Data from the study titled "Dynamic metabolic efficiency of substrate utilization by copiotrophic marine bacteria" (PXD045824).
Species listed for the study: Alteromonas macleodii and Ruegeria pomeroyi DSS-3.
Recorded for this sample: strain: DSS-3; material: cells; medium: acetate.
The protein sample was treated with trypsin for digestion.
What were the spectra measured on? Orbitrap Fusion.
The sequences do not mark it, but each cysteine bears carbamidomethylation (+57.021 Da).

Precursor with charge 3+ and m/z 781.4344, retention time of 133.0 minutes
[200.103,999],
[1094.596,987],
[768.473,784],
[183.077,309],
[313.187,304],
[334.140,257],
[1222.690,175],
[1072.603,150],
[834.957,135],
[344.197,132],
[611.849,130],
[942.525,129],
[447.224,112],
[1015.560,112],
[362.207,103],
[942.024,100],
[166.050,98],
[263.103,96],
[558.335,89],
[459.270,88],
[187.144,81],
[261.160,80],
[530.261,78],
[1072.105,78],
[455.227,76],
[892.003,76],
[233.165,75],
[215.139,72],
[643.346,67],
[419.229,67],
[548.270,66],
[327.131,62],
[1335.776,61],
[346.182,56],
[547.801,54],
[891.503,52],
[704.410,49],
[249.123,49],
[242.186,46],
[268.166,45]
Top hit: AQLFTIFDALKPNDPIVLNGR
Probability correct: 0.99
Mods: none
Elemental formula: C108H172N28O30
Calculated mass: 2341.2794 Da
Mass error: +0.8 ppm
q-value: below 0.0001
Protein's organism: Ruegeria pomeroyi
Neutral mass: 2341.281 Da
Order taken from the database: A1-Q2, F7-A9, P12-D14, P15-I16, N19-R21
Assignments:
200.103: b2
1094.596: y10
768.473: y7
183.077: b2-NH3
313.187: b3
334.140: internal FDA
1222.690: y11
1072.603: y19++ iso1
834.957: y15++
344.197: internal LFT-H2O
611.849: y11++
942.525: b17++
447.224: internal IFDA
1015.560: y18++
362.207: internal LFT
942.024: y17++
263.103: internal FD
558.335: y5
459.270: y4
187.144: internal TI-CO
261.160: internal LF
1072.105: y19++
455.227: internal KPND
892.003: y16++ iso1
233.165: internal LF-CO
215.139: internal TI
327.131: internal PND
1335.776: y12
346.182: y3
547.801: y10++
891.503: y16++
249.123: internal FT
242.186: internal LK